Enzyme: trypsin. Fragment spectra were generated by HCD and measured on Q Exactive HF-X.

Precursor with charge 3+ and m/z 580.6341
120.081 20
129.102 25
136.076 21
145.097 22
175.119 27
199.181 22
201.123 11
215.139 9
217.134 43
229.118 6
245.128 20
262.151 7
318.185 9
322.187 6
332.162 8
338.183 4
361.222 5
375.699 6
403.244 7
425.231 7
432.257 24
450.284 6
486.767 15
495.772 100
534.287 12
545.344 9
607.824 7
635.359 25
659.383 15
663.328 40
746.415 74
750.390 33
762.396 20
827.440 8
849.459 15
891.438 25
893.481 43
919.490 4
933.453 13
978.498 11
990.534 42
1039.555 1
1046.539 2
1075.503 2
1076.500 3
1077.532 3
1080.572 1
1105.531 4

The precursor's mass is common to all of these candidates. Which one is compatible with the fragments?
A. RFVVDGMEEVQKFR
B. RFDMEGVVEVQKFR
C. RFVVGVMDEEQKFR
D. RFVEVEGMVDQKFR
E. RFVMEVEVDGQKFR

Choice E, RFVMEVEVDGQKFR. Match counts for b and y ions: 4 for A, 3 for B, 4 for C, 4 for D and 16 for E.

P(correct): 0.99
Peak identities: 217.134 [y3-NH3(2+)] | 663.328 [b5] | 750.390 [y6] | 175.119 [y1] | 635.359 [y5] | 891.438 [b7] | 762.396 [b6] | 120.081 [immonium F] | 849.459 [y7] | 534.287 [b4] | 978.498 [y8] | 318.185 [y5(2+)] | 403.244 [b3] | 425.231 [y7(2+)] | 450.284 [y3] | 375.699 [y6(2+)] | 322.187 [y2] | 1105.531 [b9] | 1077.532 [a9]